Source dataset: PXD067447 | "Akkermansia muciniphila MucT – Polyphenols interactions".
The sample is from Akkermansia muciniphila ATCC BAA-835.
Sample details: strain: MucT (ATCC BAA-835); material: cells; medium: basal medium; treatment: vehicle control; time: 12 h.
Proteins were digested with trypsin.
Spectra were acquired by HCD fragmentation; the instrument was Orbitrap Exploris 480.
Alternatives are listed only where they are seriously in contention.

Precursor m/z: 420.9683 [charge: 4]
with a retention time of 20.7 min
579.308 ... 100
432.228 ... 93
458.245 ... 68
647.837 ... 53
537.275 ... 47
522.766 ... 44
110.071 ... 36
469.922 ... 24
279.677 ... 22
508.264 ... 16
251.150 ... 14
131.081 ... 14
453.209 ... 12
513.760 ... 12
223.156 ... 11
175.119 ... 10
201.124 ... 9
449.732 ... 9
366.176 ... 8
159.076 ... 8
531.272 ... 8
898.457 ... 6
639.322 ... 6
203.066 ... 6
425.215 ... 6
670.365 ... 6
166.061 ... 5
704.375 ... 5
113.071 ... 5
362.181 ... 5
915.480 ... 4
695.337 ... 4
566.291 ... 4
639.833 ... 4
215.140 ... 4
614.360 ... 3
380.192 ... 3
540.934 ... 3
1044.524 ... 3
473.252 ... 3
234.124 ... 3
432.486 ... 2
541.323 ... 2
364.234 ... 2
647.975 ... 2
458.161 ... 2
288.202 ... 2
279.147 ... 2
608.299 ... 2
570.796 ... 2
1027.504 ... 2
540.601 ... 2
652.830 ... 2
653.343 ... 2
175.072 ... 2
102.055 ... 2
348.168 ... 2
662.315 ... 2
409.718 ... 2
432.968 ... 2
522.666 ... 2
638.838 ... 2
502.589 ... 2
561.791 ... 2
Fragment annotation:
y1: 175.119
y2: 288.202
y4^2+: 279.677
y6^2+: 409.718
y7: 915.480
y7^2+: 458.245
y8: 1044.524
y8^2+: 522.766
y9^2+: 579.308
y10^2+: 647.837
y10^3+: 432.228
y11^2+: 704.375
y11^3+: 469.922
y12^3+: 508.264
y13^3+: 537.275
b2: 159.076
y4-NH3: 541.323
y5-NH3: 670.365
y7-NH3: 898.457
y7-NH3^2+: 449.732
y8-NH3: 1027.504
y8-H2O^2+: 513.760
y9-NH3^2+: 570.796
y10-H2O^2+: 638.838
y10-NH3^2+: 639.322
a2: 131.081
int SD-CO: 175.072
int SD: 203.066
int IH-CO: 223.156
int IH: 251.150
int HIE-H2O: 362.181
int IHI: 364.234
int DIH: 366.176
int HIE: 380.192
int SDIH: 453.209
E immonium: 102.055
H immonium: 110.071
First choice: ASDIHIEPMENRLR
Match probability: 99%
PTMs: none
Formula: C70H117N23O23S
Calculated monoisotopic mass: 1679.8413 Da
Cleavages seen: 11 of 13
From protein: Type II secretion system protein E (Amuc_1586, B2ULL9)
Position in protein: 176-189
Measured neutral mass: 1679.844 Da